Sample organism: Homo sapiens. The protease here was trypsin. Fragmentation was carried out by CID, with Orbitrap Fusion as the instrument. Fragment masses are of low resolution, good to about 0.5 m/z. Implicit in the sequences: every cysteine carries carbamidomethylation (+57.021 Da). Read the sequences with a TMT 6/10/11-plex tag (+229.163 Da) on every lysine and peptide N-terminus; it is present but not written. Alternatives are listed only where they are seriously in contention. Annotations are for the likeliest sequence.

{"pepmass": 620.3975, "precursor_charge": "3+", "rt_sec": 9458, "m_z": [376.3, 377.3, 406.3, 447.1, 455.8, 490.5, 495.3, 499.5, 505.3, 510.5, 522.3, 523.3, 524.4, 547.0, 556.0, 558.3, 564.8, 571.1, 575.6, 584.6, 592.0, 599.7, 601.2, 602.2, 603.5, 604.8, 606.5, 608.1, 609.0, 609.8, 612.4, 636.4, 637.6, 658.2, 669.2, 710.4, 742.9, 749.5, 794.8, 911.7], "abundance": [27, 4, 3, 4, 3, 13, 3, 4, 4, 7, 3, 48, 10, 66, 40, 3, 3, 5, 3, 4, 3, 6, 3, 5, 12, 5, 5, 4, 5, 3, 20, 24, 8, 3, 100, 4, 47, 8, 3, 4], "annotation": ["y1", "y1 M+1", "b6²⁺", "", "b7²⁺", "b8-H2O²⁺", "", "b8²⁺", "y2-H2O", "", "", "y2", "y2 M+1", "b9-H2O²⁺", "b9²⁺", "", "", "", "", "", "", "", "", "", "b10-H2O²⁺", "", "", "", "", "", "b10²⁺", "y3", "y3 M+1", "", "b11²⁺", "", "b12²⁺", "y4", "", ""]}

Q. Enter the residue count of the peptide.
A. 13 residues in total.

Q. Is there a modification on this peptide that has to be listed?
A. Modifications to report: none.

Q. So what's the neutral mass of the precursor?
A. The m/z less the proton mass (1.00728), all multiplied by 3, is 1858.171 Da.

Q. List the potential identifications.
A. QPVVASVSLLIFK
Match probability: 99%